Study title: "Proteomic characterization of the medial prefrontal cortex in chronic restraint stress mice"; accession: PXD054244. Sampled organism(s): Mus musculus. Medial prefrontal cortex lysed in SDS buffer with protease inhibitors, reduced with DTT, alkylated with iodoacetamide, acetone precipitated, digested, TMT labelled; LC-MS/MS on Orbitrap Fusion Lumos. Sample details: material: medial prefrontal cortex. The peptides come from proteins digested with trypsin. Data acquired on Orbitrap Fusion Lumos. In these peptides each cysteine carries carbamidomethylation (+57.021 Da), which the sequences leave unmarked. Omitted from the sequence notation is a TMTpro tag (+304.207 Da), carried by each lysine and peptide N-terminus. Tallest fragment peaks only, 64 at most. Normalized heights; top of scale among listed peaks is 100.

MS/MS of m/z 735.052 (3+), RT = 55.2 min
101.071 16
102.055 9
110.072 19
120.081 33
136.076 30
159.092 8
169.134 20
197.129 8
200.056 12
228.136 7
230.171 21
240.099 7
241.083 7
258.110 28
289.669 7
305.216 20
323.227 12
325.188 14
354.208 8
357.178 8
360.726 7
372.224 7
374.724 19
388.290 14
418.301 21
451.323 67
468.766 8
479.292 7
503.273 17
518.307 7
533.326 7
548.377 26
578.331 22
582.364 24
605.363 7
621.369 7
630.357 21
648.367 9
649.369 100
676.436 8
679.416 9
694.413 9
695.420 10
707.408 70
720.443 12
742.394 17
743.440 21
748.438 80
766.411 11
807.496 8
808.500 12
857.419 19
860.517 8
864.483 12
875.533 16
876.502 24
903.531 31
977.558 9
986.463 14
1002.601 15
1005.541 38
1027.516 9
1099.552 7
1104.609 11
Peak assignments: y1 at 451.323, y2 at 582.364, y3 at 742.394, y4 at 857.419, y5 at 986.463, y6 at 1099.552, b1 at 418.301, b2 at 578.331, b3 at 649.369, b4 at 748.438, b5 at 876.502, b6 at 1005.541, b7 at 1104.609, a3 at 621.369, a4 at 720.443, int(VQE) at 357.178, imm Q at 101.071, imm E at 102.055, cleaved tag at 305.216
Best match: ICAVQEVIEDCMK
Confidence in the match: 99%
PTMs: only the fixed ones; Molecular formula: C81[13C]14H161N19[15N]4O29S3; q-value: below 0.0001; Protein's organism: Mus musculus; Measured neutral mass: 2202.134 Da; Order not shown by the fragments: none